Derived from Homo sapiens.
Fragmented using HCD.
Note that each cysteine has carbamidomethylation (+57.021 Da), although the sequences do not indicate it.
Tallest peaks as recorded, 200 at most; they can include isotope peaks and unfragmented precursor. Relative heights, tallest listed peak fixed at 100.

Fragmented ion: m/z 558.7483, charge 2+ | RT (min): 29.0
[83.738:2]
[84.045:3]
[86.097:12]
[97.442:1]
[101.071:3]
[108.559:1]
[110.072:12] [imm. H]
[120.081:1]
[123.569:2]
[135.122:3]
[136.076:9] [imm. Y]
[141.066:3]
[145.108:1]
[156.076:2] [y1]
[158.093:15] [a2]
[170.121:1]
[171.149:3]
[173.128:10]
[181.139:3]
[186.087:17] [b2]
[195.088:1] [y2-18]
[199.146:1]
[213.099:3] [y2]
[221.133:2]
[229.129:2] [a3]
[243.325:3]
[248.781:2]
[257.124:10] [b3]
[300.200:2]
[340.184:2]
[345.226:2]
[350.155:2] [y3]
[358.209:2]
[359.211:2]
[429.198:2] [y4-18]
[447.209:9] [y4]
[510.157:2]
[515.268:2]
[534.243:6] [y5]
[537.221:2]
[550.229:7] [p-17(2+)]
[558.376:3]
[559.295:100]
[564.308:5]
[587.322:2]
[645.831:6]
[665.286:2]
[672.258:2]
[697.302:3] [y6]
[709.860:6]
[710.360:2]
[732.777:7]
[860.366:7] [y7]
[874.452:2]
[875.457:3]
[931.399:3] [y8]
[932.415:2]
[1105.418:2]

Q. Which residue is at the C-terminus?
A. Histidine, symbol H.

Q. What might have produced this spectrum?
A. NAAYYSPHGH
Conf.: confident

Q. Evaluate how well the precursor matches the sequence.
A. Expected m/z 558.7465; deviation +3.2 ppm.

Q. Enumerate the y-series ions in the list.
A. y1, y2, y3, y4, y5, y6, y7 and y8.

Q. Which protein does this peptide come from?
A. Eukaryotic translation initiation factor 2A (EIF2A, Q9BY44), residues 318 to 327.